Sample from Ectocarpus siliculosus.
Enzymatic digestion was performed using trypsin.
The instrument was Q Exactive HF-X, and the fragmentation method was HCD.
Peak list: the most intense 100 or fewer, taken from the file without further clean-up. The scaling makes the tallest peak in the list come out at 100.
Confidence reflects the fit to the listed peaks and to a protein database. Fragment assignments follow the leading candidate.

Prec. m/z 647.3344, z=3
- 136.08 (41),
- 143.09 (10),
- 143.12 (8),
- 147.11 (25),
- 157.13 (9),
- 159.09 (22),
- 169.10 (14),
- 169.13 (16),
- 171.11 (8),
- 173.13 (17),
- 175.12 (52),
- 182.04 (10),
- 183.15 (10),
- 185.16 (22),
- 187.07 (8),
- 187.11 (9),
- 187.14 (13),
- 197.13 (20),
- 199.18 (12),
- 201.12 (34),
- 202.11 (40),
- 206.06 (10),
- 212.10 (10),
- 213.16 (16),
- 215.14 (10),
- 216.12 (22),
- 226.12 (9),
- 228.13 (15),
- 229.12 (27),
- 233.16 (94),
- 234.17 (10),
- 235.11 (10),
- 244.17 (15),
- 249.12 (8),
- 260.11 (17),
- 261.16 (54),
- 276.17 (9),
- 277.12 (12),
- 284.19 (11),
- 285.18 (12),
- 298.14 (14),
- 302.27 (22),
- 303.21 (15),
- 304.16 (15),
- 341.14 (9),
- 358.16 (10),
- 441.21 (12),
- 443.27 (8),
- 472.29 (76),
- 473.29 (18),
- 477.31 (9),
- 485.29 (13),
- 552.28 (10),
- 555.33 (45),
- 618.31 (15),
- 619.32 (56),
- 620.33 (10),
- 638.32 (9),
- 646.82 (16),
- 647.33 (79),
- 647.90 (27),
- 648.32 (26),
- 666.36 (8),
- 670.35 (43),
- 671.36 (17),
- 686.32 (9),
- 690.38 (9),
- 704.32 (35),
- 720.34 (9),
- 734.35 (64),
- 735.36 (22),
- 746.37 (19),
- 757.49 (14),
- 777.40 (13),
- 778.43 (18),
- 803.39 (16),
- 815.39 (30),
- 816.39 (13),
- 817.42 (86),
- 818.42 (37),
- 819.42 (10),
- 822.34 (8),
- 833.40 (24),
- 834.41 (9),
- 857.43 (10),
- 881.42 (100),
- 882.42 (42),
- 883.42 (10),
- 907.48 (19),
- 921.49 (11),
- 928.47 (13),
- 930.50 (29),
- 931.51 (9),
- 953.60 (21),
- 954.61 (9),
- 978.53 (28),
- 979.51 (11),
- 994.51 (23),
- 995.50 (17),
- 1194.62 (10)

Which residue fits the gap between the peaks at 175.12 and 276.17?
Observed 101.05, residue mass 101.05, matched to threonine (T).

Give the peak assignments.
y1 +R (175.12), y2 +T (276.17), y4 +PV (472.29), y5 +M[+15.9949] (619.32), y6 +D (734.35), y7 +F (881.42), y7++ (441.21), y8 +I (994.51), y10 +SL (1194.62), b2 +FI (261.16), b5 +VEE (618.31), b7 +GA (746.37), b8 +S (833.40), y4-NH3++ (228.13), y5-CH4SO (555.33), y6-CH4SO (670.35), y7-CH4SO (817.42), y8-CH4SO (930.50), b8-H2O (815.39), b9-H2O (928.47), a2 (233.16), precursor+++ (647.33), int. VEE (358.16), a2 13C (234.17), y4 13C (473.29), y5 13C (620.33), y6-CH4SO 13C (671.36), y6 13C (735.36), b8-H2O 13C (816.39), y7-CH4SO 13C (818.42), y7-CH4SO 13C2 (819.42), b8 13C (834.41), y7 13C (882.42), y7 13C2 (883.42), y8-CH4SO 13C (931.51)

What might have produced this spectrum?
FIVEEGASLIFDM[+15.9949]PVTR - 0.99

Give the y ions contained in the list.
y1, y2, y4, y5, y6, y7, y8 and y10.

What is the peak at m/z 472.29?
m/z 472.29 represents y4, namely the last 4 residues (PVTR), charge 1+.